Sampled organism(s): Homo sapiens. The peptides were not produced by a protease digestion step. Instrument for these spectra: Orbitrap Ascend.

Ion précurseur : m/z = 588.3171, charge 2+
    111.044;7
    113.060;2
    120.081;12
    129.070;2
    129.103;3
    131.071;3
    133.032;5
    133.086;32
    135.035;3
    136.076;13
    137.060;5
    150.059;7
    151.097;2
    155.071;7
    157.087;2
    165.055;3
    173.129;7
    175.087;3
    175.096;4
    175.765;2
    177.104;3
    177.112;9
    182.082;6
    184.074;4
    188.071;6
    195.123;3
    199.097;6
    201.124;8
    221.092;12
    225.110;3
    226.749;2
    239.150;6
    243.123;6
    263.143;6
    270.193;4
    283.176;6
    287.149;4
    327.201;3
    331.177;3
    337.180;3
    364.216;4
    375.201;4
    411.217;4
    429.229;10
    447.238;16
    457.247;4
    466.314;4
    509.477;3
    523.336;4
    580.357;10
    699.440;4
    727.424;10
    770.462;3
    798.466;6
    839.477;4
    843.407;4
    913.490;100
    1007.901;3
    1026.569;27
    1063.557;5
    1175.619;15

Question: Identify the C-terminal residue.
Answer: The residue is methionine (M).

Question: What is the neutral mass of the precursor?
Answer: 1174.620 Da; that is (m/z − 1.00728) times 2.

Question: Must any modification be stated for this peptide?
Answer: No, none to report.

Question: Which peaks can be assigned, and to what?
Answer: 150.059 = y1 +M; 263.143 = y2 +L; 270.193 = b2 +RL; 466.314 = b4 +PV; 523.336 = b5 +G; 580.357 = b6 +G; 727.424 = b7 +F; 364.216 = b7++; 798.466 = b8 +A; 913.490 = b9 +D; 457.247 = b9++; 1026.569 = b10 +L; 1175.619 = parent; 120.081 = F immonium

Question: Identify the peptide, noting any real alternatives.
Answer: RLPVGGFADLM
Est. probability: 0.99
Other contenders: none close

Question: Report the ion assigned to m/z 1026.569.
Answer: What appears at m/z 1026.569 is b10, namely the first 10 residues (RLPVGGFADL), charge 1+.